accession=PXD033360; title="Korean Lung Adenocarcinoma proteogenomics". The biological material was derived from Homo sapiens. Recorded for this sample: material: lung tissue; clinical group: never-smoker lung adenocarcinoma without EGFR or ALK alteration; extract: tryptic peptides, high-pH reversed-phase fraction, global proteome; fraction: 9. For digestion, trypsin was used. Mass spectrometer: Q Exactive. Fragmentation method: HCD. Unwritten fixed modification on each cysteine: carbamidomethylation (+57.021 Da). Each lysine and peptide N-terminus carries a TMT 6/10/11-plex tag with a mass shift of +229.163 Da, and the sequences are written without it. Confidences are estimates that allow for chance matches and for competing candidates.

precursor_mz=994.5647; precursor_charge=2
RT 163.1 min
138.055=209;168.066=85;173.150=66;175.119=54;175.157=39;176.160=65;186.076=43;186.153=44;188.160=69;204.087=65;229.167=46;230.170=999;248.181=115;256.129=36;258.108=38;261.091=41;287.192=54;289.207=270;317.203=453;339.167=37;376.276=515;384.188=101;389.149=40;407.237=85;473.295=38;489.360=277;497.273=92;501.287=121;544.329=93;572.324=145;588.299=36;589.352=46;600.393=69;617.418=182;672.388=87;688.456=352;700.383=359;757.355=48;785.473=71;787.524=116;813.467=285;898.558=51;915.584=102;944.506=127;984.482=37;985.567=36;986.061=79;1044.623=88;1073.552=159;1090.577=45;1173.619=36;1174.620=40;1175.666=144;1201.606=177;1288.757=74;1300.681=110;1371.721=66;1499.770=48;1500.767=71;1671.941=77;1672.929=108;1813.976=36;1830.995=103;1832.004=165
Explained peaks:
* 376.28 = y1 +K
* 489.36 = y2 +L
* 617.42 = y3 +Q
* 688.46 = y4 +A
* 787.52 = y5 +V
* 915.58 = y6 +Q
* 1044.62 = y7 +E
* 1175.67 = y8 +M
* 1288.76 = y9 +L
* 1671.94 = y13
* 317.20 = b1 +S
* 501.29 = b3 +PS
* 572.32 = b4 +A
* 700.38 = b5 +Q
* 813.47 = b6 +L
* 944.51 = b7 +M
* 1073.55 = b8 +E
* 1201.61 = b9 +Q
* 1300.68 = b10 +V
* 1371.72 = b11 +A
* 1499.77 = b12 +Q
* 600.39 = y3-NH3
* 898.56 = y6-NH3
* 289.21 = a1
* 473.30 = a3
* 544.33 = a4
* 672.39 = a5
* 785.47 = a6
* 1173.62 = a9
* 985.57 = p-H2O++
* 986.06 = p-NH3++
* 256.13 = int. PSA
* 258.11 = int. EQ
* 261.09 = int. ME
* 384.19 = int. PSAQ
* 389.15 = int. MEQ
* 497.27 = int. PSAQL
* 230.17 = whole tag
* 1174.62 = a9 isotope
* 1500.77 = b12 isotope
Best hit: SPSAQLMEQVAQLK, very high, 99%
Elemental formula: C81[13C]8H152N20[15N]2O26S | Theoretical neutral mass: 1987.1178 Da | Mass error: -1.5 ppm | Bond coverage: 12 of 13 | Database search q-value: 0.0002 | Source protein: Dynactin subunit 1 (DCTN1, Q14203) | Precursor neutral mass: 1987.115 Da | Residues whose order the peaks leave open: P2-S3